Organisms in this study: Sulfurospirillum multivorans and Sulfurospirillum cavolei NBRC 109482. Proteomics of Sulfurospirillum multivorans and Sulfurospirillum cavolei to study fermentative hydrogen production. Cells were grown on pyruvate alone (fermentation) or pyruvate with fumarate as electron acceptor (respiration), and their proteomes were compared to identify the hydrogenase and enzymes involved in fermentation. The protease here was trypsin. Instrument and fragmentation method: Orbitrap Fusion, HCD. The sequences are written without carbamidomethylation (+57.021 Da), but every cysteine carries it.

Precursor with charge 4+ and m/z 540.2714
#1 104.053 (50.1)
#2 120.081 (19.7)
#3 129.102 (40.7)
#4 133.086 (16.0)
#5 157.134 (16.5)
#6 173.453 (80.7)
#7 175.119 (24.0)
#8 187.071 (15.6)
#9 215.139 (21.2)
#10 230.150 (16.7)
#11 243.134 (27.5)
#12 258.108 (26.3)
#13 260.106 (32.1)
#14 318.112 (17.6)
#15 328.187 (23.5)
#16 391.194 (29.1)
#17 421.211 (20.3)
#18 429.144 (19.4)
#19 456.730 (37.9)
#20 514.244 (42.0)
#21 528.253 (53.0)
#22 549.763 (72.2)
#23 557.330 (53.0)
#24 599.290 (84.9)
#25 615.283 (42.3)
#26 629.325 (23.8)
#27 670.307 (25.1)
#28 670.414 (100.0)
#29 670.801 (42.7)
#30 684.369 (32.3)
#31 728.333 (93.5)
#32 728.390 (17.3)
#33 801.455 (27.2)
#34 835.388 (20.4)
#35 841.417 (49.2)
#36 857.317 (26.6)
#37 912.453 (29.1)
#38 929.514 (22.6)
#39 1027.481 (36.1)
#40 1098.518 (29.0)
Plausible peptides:
* TKIDVLMQMADALEAHSER: 99%
Theoretical neutral mass: 2157.0558 Da | Matched intensity: 78% | Cleavages seen: 14 of 18 | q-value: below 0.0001 | Neutral mass: 2157.056 Da | Stretches of unproven order: T1-K2, I3-V5, S17-E18
Peak assignments:
#1 104.053 (50.1) "imm M"
#2 120.081 (19.7) "?"
#3 129.102 (40.7) "?"
#4 133.086 (16.0) "?"
#5 157.134 (16.5) "?"
#6 173.453 (80.7) "?"
#7 175.119 (24.0) "y(1)+"
#8 187.071 (15.6) "int AD"
#9 215.139 (21.2) "int LE-CO"
#10 230.150 (16.7) "b(2)+"
#11 243.134 (27.5) "int LE"
#12 258.108 (26.3) "int ADA"
#13 260.106 (32.1) "int MQ"
#14 318.112 (17.6) "int MAD"
#15 328.187 (23.5) "int IDV"
#16 391.194 (29.1) "y(3)+"
#17 421.211 (20.3) "y(7)++"
#18 429.144 (19.4) "?"
#19 456.730 (37.9) "y(8)++"
#20 514.244 (42.0) "y(9)++"
#21 528.253 (53.0) "y(4)+"
#22 549.763 (72.2) "y(10)++"
#23 557.330 (53.0) "b(5)+"
#24 599.290 (84.9) "y(5)+"
#25 615.283 (42.3) "y(11)++"
#26 629.325 (23.8) "?"
#27 670.307 (25.1) "y(12)-H2O++"
#28 670.414 (100.0) "b(6)+"
#29 670.801 (42.7) "y(12)-NH3++"
#30 684.369 (32.3) "?"
#31 728.333 (93.5) "y(6)+"
#32 728.390 (17.3) "?"
#33 801.455 (27.2) "b(7)+"
#34 835.388 (20.4) "?"
#35 841.417 (49.2) "y(7)+"
#36 857.317 (26.6) "?"
#37 912.453 (29.1) "y(8)+"
#38 929.514 (22.6) "b(8)+"
#39 1027.481 (36.1) "y(9)+"
#40 1098.518 (29.0) "y(10)+"